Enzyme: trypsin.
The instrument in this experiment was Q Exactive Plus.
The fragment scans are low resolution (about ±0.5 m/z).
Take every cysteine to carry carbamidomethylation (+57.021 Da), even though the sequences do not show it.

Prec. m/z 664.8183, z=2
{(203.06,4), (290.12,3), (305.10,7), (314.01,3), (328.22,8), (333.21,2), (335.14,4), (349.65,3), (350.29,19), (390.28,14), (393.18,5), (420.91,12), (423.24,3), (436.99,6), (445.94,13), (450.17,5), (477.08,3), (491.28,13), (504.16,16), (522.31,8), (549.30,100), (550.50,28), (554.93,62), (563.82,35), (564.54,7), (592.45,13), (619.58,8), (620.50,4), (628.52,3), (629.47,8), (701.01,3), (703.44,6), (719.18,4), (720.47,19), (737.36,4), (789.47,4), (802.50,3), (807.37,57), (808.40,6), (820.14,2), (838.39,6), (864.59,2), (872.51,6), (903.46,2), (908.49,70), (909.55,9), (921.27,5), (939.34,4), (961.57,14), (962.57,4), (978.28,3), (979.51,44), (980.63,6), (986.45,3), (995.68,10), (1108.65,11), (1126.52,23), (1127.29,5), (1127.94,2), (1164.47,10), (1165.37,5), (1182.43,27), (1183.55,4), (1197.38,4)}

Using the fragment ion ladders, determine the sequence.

The precursor at m/z 664.8183 with charge 2+ has a neutral mass of 1327.622 Da.

y ladder (C-terminus first), start = water + proton (19.018):
y2 333.21: +314.19 = a gap (could be K/Q + W, in either order)
y3 390.28: +57.07 = G
y4 491.28: +101.00 = T
y5 592.45: +101.17 = T
y6 720.47: +128.02 = K/Q
y7 807.37: +86.90 = S
y8 908.49: +101.12 = T
y9 979.51: +71.02 = A
y10 1126.52: +147.01 = F
Last y -> MH+ (whole peptide): 202.11 = a gap (could be A + M, or D + S, or T + T, in either order)

b series, N-terminal residue first, counted from a proton (1.007):
b2 203.06: +202.05 = a gap (could be A + M, or D + S, or T + T, in either order)
b3 350.29: +147.23 = F
b5 522.31: +172.02 = a gap (could be A + T, or D + G, in either order)
b7 737.36: +215.05 = a gap (could be K/Q + S, or N + T, in either order)
b8 838.39: +101.03 = T
b9 939.34: +100.95 = T
b11 1182.43: +243.09 = a gap (could be D + K/Q, or E + N, or G + W, or R + S, in either order)
Spacing between the final b ion and MH+ minus water: 128.19 = K/Q

b 1182.43 plus y 333.21 differs from the neutral mass plus two protons by 186.00 = W

Result: [202.05 Da]FATS(K/Q)TTGW(K/Q), incomplete where a mass is shown.

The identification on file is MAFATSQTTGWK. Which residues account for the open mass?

202.05 Da is MA, whose residues add up to 202.078.
Calculated mass 1327.623 Da; observed 1327.622 Da.

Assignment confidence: 99%
Ion assignments: 908.49 y8, 554.93 y10-18(2+), 807.37 y7, 979.51 y9, 563.82 y10(2+), 1182.43 b11, 1126.52 y10, 720.47 y6, 350.29 b3, 504.16 b5-18, 390.28 y3, 961.57 y9-18, 491.28 y4, 445.94 y8-18(2+), 592.45 y5, 1108.65 y10-18, 1164.47 b11-18, 909.55 y8 13C, 522.31 b5, 838.39 b8, 980.63 y9 13C, 808.40 y7 13C, 703.44 y6-17, 393.18 a4, 1165.37 b11-18 13C, 789.47 y7-18, 939.34 b9, 203.06 b2, 737.36 b7, 1183.55 b11 13C, 333.21 y2